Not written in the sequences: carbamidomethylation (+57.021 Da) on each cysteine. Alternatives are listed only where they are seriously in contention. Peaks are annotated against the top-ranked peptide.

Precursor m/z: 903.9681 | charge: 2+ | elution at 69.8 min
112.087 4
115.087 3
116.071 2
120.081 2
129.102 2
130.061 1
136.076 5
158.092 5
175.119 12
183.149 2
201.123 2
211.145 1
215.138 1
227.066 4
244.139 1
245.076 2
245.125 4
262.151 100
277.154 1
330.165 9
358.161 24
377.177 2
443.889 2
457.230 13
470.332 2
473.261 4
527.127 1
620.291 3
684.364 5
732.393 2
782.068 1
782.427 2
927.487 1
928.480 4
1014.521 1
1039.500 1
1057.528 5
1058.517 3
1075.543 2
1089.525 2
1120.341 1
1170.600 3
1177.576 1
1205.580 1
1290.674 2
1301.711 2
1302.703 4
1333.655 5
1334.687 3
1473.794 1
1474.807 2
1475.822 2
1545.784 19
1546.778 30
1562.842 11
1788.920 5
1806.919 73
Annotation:
175.119 y(1)
262.151 y(2)
377.177 y(3)
732.393 y(6)
473.261 y(8)^2+
1562.842 y(13)
245.076 b(2)
358.161 b(3)
457.230 b(4)
620.291 b(5)
1075.543 b(9)
1545.784 b(13)
158.092 y(1)-17
244.139 y(2)-18
245.125 y(2)-17
928.480 y(8)-17
1170.600 y(10)-17
227.066 b(2)-18
1057.528 b(9)-18
1058.517 b(9)-17
330.165 a(3)
1806.919 prec
277.154 internal-YI
112.087 imm(R-17)
136.076 imm(Y)
1546.778 b(13) 13C
Candidate: [+42.0106]-SDIVYIEGREILDSR (confidence 99%)
PTMs: acetylation on the N-terminus; Elemental formula: C78H127N21O28; Intensity explained: 84%; Bonds covered: 9 of 14; Observed mass: 1805.922 Da

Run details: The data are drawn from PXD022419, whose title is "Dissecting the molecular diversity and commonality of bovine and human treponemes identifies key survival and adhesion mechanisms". Sample conditions: material: cell pellet. The digestion used trypsin. Instrument for these spectra: Q Exactive.